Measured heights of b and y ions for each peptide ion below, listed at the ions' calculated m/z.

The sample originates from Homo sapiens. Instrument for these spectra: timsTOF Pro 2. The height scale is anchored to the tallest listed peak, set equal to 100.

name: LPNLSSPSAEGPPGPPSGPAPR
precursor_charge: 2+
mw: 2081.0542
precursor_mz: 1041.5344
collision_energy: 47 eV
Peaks
MZ:497.283, relInt:100.0, label:y5;
MZ:525.303, relInt:99.0, label:b5;
MZ:612.335, relInt:85.6, label:b6;
MZ:438.271, relInt:84.1, label:b4;
MZ:932.495, relInt:78.6, label:y10;
MZ:1053.521, relInt:63.7, label:b11;
MZ:681.368, relInt:59.7, label:y7;
MZ:778.421, relInt:57.2, label:y8;
MZ:1086.569, relInt:48.8, label:y12;
MZ:835.442, relInt:37.8, label:y9;
MZ:1470.734, relInt:37.8, label:y16;
MZ:272.172, relInt:36.8, label:y2;
MZ:796.420, relInt:35.8, label:b8;
MZ:996.500, relInt:34.8, label:b10;
MZ:1215.612, relInt:25.9, label:y13;
MZ:1286.649, relInt:25.9, label:y14;
MZ:867.457, relInt:23.4, label:b9;
MZ:1373.681, relInt:12.4, label:y15;
MZ:1644.798, relInt:5.5, label:y18;
MZ:1029.548, relInt:4.5, label:y11

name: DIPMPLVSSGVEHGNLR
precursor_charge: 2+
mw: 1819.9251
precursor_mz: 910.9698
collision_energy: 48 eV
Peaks
MZ:326.171, relInt:100.0, label:b3;
MZ:1055.523, relInt:100.0, label:y10;
MZ:554.264, relInt:90.6, label:b5;
MZ:968.491, relInt:79.8, label:y9;
MZ:824.437, relInt:75.5, label:y7;
MZ:853.449, relInt:71.2, label:b8;
MZ:596.326, relInt:60.4, label:y5;
MZ:725.369, relInt:55.4, label:y6;
MZ:766.417, relInt:53.2, label:b7;
MZ:457.212, relInt:51.1, label:b4;
MZ:1592.821, relInt:48.2, label:y15;
MZ:667.348, relInt:47.5, label:b6;
MZ:459.267, relInt:43.2, label:y4;
MZ:1364.728, relInt:43.2, label:y13;
MZ:1154.591, relInt:41.0, label:y11;
MZ:881.459, relInt:36.0, label:y8

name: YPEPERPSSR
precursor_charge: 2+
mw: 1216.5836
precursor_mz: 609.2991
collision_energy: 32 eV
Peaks
MZ:446.236, relInt:100.0, label:y4;
MZ:957.475, relInt:58.1, label:y8;
MZ:616.261, relInt:56.1, label:b5;
MZ:772.362, relInt:47.3, label:b6;
MZ:828.432, relInt:45.9, label:y7

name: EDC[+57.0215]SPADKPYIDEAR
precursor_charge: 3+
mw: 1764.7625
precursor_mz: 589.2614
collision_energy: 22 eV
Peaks
MZ:637.822, relInt:100.0, label:y11++;
MZ:553.777, relInt:47.1, label:y9++;
MZ:490.226, relInt:45.9, label:y4;
MZ:245.616, relInt:42.7, label:y4++;
MZ:603.310, relInt:36.5, label:y5;
MZ:432.217, relInt:35.6, label:y7++;
MZ:766.373, relInt:32.1, label:y6;
MZ:589.296, relInt:30.7, label:y10++;
MZ:582.237, relInt:29.3, label:b10++;
MZ:761.354, relInt:27.2, label:y13++;
MZ:496.264, relInt:26.8, label:y8++;
MZ:246.156, relInt:22.9, label:y2;
MZ:660.229, relInt:20.6, label:b6;
MZ:903.351, relInt:12.9, label:b8;
MZ:681.338, relInt:9.2, label:y12++;
MZ:863.426, relInt:4.6, label:y7

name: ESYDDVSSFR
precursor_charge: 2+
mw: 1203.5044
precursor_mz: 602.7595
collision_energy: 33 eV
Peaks
MZ:825.374, relInt:100.0, label:y7;
MZ:496.251, relInt:85.7, label:y4;
MZ:595.320, relInt:80.9, label:y5;
MZ:710.347, relInt:57.9, label:y6;
MZ:409.219, relInt:37.5, label:y3;
MZ:495.172, relInt:32.1, label:b4;
MZ:217.082, relInt:31.9, label:b2;
MZ:322.187, relInt:28.9, label:y2;
MZ:1075.469, relInt:17.4, label:y9;
MZ:988.437, relInt:16.3, label:y8;
MZ:610.199, relInt:5.0, label:b5

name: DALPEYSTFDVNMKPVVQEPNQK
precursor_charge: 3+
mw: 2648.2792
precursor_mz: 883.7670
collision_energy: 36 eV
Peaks
MZ:1127.046, relInt:100.0, label:y19++;
MZ:486.267, relInt:99.4, label:y4;
MZ:941.505, relInt:99.4, label:y8;
MZ:1175.573, relInt:88.6, label:y20++;
MZ:519.783, relInt:84.2, label:y9++;
MZ:615.310, relInt:82.3, label:y5;
MZ:300.155, relInt:75.3, label:b3;
MZ:389.214, relInt:75.3, label:y3;
MZ:776.346, relInt:72.8, label:b7;
MZ:980.993, relInt:65.8, label:y17++;
MZ:583.830, relInt:58.8, label:y10++;
MZ:886.954, relInt:46.8, label:y15++;
MZ:1038.558, relInt:46.2, label:y9;
MZ:1062.525, relInt:43.7, label:y18++;
MZ:743.368, relInt:40.5, label:y6;
MZ:526.251, relInt:38.6, label:b5;
MZ:842.437, relInt:36.1, label:y7

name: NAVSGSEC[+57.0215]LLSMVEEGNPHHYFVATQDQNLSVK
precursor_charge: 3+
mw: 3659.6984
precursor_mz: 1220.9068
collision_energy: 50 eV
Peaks
MZ:645.284, relInt:100.0, label:b7;
MZ:1272.103, relInt:82.1, label:y22++;
MZ:688.399, relInt:74.4, label:y6;
MZ:1315.619, relInt:73.8, label:y23++;
MZ:803.426, relInt:69.6, label:y7;
MZ:942.474, relInt:57.7, label:y16++;
MZ:1031.483, relInt:54.8, label:b10;
MZ:1118.515, relInt:51.2, label:b11;
MZ:1230.041, relInt:46.4, label:b22++;
MZ:931.484, relInt:45.2, label:y8;
MZ:285.156, relInt:31.5, label:b3;
MZ:1372.161, relInt:31.0, label:y24++;
MZ:918.399, relInt:27.4, label:b9;
MZ:1688.782, relInt:25.0, label:y30++;
MZ:1508.718, relInt:6.0, label:y26++

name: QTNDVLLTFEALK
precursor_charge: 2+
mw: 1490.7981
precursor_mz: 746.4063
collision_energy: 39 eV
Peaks
MZ:459.183, relInt:100.0, label:b4;
MZ:460.277, relInt:83.1, label:y4;
MZ:934.561, relInt:68.3, label:y8;
MZ:607.345, relInt:52.2, label:y5;
MZ:671.336, relInt:46.4, label:b6;
MZ:821.477, relInt:42.0, label:y7;
MZ:1363.747, relInt:41.5, label:y12;
MZ:558.252, relInt:37.1, label:b5;
MZ:1033.629, relInt:33.5, label:y9;
MZ:331.234, relInt:30.3, label:y3;
MZ:708.393, relInt:26.8, label:y6;
MZ:1232.616, relInt:21.4, label:b11;
MZ:1262.699, relInt:18.3, label:y11

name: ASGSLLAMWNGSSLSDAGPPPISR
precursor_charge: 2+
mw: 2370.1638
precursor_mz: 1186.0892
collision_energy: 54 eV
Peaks
MZ:731.376, relInt:100.0, label:b8;
MZ:909.479, relInt:85.1, label:y9;
MZ:472.288, relInt:73.5, label:y4;
MZ:666.393, relInt:72.7, label:y6;
MZ:917.455, relInt:63.6, label:b9;
MZ:600.335, relInt:62.8, label:b7;
MZ:723.415, relInt:52.9, label:y7;
MZ:1196.627, relInt:30.6, label:y12

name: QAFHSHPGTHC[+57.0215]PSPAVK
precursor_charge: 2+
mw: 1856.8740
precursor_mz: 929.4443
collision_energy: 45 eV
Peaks
MZ:708.321, relInt:100.0, label:b6;
MZ:1374.658, relInt:54.1, label:y13;
MZ:598.356, relInt:49.8, label:y6;
MZ:1150.567, relInt:49.3, label:y11;
MZ:414.271, relInt:47.9, label:y4;
MZ:571.262, relInt:38.4, label:b5;
MZ:805.374, relInt:32.7, label:b7;
MZ:963.443, relInt:30.8, label:b9;
MZ:1260.533, relInt:30.3, label:b11;
MZ:1287.626, relInt:29.9, label:y12;
MZ:484.230, relInt:29.4, label:b4;
MZ:1444.618, relInt:28.0, label:b13;
MZ:758.387, relInt:25.6, label:y7;
MZ:895.445, relInt:13.3, label:y8

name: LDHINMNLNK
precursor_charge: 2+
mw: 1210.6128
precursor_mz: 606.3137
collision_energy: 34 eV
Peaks
MZ:366.177, relInt:100.0, label:b3;
MZ:724.345, relInt:58.5, label:b6;
MZ:1098.536, relInt:50.8, label:y9;
MZ:983.509, relInt:48.7, label:y8;
MZ:479.261, relInt:47.1, label:b4;
MZ:846.450, relInt:43.5, label:y7;
MZ:733.366, relInt:43.0, label:y6;
MZ:593.304, relInt:39.9, label:b5;
MZ:488.283, relInt:38.3, label:y4;
MZ:619.323, relInt:36.3, label:y5;
MZ:951.472, relInt:30.1, label:b8;
MZ:838.388, relInt:28.5, label:b7

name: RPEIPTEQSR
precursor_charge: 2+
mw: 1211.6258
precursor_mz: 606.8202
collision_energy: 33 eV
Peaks
MZ:717.353, relInt:100.0, label:y6;
MZ:390.210, relInt:56.4, label:y3;
MZ:496.288, relInt:51.6, label:b4;
MZ:823.431, relInt:40.5, label:b7;
MZ:830.437, relInt:36.5, label:y7;
MZ:959.479, relInt:35.5, label:y8;
MZ:383.204, relInt:24.0, label:b3;
MZ:694.388, relInt:23.6, label:b6;
MZ:1056.532, relInt:21.8, label:y9;
MZ:1038.521, relInt:17.8, label:b9;
MZ:951.489, relInt:4.0, label:b8

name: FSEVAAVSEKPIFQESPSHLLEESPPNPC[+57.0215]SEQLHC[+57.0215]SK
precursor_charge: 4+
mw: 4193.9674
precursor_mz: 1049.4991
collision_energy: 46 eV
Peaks
MZ:623.271, relInt:100.0, label:y10++;
MZ:777.345, relInt:54.7, label:y13++;
MZ:386.692, relInt:54.2, label:y6++;
MZ:1321.653, relInt:51.6, label:b24++;
MZ:1092.552, relInt:41.8, label:b20++;
MZ:605.293, relInt:40.9, label:b6;
MZ:791.393, relInt:38.2, label:b8;
MZ:394.175, relInt:37.8, label:y3;
MZ:463.219, relInt:35.1, label:b4;
MZ:901.420, relInt:34.7, label:y7;
MZ:1456.631, relInt:33.3, label:y12;
MZ:644.318, relInt:30.2, label:y5;
MZ:704.361, relInt:30.2, label:b7;
MZ:988.452, relInt:29.8, label:y8;
MZ:1405.736, relInt:26.7, label:b13;
MZ:531.234, relInt:25.8, label:y4;
MZ:1469.161, relInt:25.8, label:y25++;
MZ:364.150, relInt:24.9, label:b3;
MZ:1553.683, relInt:12.9, label:y13